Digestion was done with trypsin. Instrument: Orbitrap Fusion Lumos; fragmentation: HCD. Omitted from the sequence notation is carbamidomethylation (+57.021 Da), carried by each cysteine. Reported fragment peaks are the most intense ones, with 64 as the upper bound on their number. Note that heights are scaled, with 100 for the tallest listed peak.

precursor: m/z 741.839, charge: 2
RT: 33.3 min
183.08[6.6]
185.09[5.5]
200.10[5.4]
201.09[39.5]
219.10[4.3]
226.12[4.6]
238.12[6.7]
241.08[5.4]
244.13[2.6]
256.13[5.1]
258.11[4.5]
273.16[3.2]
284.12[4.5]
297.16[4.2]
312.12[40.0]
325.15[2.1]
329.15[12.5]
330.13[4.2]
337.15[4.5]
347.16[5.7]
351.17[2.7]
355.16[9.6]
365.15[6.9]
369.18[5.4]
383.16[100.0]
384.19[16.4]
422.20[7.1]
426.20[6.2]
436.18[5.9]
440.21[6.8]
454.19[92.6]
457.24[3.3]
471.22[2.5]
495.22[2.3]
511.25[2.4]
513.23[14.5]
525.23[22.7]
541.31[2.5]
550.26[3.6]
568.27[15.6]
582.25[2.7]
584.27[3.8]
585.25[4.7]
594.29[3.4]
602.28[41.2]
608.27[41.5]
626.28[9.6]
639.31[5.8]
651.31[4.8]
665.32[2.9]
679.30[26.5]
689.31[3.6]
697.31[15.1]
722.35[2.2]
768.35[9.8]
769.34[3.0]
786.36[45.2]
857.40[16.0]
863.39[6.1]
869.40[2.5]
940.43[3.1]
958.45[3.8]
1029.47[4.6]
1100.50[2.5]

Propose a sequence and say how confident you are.
(pyro)-QAEAAATAPSPSAQEA
Certainty: 0.99

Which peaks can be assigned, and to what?
* 383.16 = b4
* 454.19 = b5
* 786.36 = y8
* 608.27 = b7-H2O
* 602.28 = y6
* 312.12 = b3
* 201.09 = y2-H2O
* 679.30 = b8-H2O
* 525.23 = b6
* 384.19 = internal PSAQ
* 857.40 = y9
* 568.27 = internal PSPSAQ
* 697.31 = b8
* 513.23 = internal PSAQE
* 329.15 = y3-H2O
* 768.35 = y8-H2O
* 355.16 = a4
* 626.28 = b7
* 365.15 = b4-H2O
* 440.21 = internal PSPSA
* 238.12 = internal APS-H2O
* 183.08 = b2
* 426.20 = a5
* 863.39 = b10-H2O
* 436.18 = b5-H2O
* 347.16 = y3
* 185.09 = internal PS
* 369.18 = internal PSPS
* 200.10 = internal AQ
* 256.13 = internal APS
* 585.25 = y6-NH3
* 226.12 = internal AAT-H2O
* 258.11 = internal QE
* 284.12 = a3
* 219.10 = y2
* 330.13 = y3-NH3
* 584.27 = y6-H2O
* 958.45 = y10
* 689.31 = y7
* 940.43 = y10-H2O
* 769.34 = y8-NH3
* 244.13 = internal AAT

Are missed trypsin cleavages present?
There are none.

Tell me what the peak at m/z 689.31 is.
m/z 689.31 is identified as y7, representing the last 7 residues (SPSAQEA), charge 1+.

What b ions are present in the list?
b2, b3, b4, b5, b6, b7 and b8.